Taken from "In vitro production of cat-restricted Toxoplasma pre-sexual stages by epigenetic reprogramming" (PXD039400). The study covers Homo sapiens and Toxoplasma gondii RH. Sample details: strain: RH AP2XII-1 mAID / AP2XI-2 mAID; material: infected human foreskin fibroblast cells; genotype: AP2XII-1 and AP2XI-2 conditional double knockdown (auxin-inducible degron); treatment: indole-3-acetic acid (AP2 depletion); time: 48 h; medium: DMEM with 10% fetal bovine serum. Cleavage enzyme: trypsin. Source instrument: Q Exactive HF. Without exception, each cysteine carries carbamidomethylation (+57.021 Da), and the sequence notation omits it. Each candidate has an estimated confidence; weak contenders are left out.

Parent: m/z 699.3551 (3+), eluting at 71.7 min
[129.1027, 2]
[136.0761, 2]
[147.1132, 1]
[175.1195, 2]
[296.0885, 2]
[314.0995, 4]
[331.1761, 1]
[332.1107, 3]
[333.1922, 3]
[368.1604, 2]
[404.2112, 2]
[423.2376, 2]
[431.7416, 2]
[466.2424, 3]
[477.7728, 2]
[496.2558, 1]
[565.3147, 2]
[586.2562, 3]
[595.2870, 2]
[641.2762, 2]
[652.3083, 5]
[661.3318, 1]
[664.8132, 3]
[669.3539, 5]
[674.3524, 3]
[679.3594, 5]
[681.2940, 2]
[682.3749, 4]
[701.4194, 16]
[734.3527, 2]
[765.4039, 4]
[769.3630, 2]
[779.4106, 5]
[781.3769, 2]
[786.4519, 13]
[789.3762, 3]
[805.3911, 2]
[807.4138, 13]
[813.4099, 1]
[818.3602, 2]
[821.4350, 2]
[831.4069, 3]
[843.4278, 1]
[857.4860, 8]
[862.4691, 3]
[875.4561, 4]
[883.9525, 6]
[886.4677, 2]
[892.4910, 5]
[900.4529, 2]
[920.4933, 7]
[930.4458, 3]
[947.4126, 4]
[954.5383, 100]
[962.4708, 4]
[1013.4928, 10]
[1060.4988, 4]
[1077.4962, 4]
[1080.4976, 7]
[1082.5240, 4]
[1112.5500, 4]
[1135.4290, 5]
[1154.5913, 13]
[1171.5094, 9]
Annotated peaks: y1-18 129.10, y1 147.11, b6-18^2 331.18, b7^2 404.21, b4 466.24, b5 565.31, b6-18 661.33, b6 679.36, b14-17^2 781.38, b7 807.41, y7 843.43, b8 920.49, y8 930.45, y9-64 1013.49, y9 1077.50
Proposed sequence: RPPDVNQLVM[Oxidation]SSHTEELK (0.90)
Modifications: oxidation on M10; Elemental formula: C88H146N26O31S; Calculated mass: 2095.0368 Da; Mass error: +3.2 ppm; Intensity explained: 16%; Protein: Emp24/gp25L/p24 family protein (BN1205_059970, B9Q7B8); Species: Toxoplasma gondii; Measured neutral mass: 2095.043 Da